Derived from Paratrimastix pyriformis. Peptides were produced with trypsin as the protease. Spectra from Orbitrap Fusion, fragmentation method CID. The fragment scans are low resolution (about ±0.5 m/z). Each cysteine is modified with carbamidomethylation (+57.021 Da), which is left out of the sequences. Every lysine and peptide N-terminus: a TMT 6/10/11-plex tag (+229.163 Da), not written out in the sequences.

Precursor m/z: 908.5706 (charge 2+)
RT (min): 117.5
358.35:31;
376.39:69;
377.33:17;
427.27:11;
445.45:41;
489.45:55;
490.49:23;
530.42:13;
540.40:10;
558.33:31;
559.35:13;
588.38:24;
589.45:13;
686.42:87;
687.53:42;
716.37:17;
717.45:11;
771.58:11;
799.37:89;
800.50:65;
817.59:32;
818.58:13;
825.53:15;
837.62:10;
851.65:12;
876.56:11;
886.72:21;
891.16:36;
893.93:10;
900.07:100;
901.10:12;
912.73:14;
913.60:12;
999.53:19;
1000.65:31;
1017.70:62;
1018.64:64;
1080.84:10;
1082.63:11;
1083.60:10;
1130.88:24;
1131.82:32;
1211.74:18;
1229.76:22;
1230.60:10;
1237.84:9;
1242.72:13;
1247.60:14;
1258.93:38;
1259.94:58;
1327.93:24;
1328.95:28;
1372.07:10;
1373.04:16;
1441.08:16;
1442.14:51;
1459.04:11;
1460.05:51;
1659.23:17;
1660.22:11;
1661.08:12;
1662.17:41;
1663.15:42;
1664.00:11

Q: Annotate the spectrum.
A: {"b1": 358.35, "y1": 376.39, "y1 13C": 377.33, "b2-H2O": 427.27, "b2": 445.45, "y2": 489.45, "y2 13C": 490.49, "a3": 530.42, "b3-H2O": 540.40, "b3": 558.33, "b3 13C": 559.35, "y3": 588.38, "b4": 686.42, "b4 13C": 687.53, "y4": 716.37, "a5": 771.58, "b5": 799.37, "y5": 817.59, "y5 13C": 818.58, "b6": 912.73, "b7": 999.53, "y7": 1017.70, "b8-H2O": 1082.63, "y8": 1130.88, "b9-NH3": 1211.74, "y9": 1258.93, "b10": 1327.93, "y10": 1372.07, "b11 or y11-H2O": 1441.08, "y11": 1459.04}

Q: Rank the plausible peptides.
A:
#1 QSIQILSTQVLK (prob. 0.99)

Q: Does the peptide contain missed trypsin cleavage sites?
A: It has none.